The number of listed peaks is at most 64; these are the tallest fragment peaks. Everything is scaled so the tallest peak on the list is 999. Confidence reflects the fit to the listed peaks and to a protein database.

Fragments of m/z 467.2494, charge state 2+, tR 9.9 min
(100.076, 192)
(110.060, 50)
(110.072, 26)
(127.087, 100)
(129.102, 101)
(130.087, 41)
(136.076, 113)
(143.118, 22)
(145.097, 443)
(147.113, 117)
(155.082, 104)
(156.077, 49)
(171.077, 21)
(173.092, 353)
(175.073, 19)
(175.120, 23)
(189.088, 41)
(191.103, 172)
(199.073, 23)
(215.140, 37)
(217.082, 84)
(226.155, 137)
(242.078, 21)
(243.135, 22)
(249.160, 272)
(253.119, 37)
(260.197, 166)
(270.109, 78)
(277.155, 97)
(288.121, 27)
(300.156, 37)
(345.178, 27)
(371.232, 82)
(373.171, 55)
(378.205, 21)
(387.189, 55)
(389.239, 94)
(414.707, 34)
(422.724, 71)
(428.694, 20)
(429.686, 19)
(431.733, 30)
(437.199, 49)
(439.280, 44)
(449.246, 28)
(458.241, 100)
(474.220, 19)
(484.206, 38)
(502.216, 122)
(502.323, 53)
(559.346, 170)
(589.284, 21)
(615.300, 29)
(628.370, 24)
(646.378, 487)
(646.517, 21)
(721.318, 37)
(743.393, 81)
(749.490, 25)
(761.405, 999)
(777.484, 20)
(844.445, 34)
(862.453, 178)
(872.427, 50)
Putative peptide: ATDSGIEIK
Probability correct: 99%
Chemical formula: C39H68N10O16 | Error: +3.0 ppm | Intensity explained: 68% | Cleavages seen: 8 of 8 | Precursor neutral mass: 932.484 Da
Fragment annotation: y(1) (147.113), y(2) (260.197), y(3) (389.239), y(4) (502.323), y(5) (559.346), y(6) (646.378), y(7) (761.405), y(8) (862.453), y(8)++ (431.733), b(2) (173.092), b(3) (288.121), y(1)-H2O (129.102), y(1)-NH3 (130.087), y(3)-H2O (371.232), y(6)-H2O (628.370), y(7)-H2O (743.393), y(8)-H2O (844.445), y(8)-H2O++ (422.724), b(2)-H2O (155.082), b(3)-H2O (270.109), a(2) (145.097), precursor-H2O++ (458.241), internal TD-CO (189.088), internal TD-H2O (199.073), internal IE-CO (215.140), internal TD (217.082), internal IE (243.135), internal GIE (300.156), internal DSGI (373.171), internal SGIE (387.189)

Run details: Experimental condition: organism: Desulfofundulus kuznetsovii; strain: TPOSR; material: cells; genotype: wild type; treatment: electron donor: lactate (control); dose: 20 mM; time: mid-exponential phase; setting: 55 °C. Digestion of the proteins employed trypsin. The instrument was Orbitrap Exploris 480, and the fragmentation method was HCD.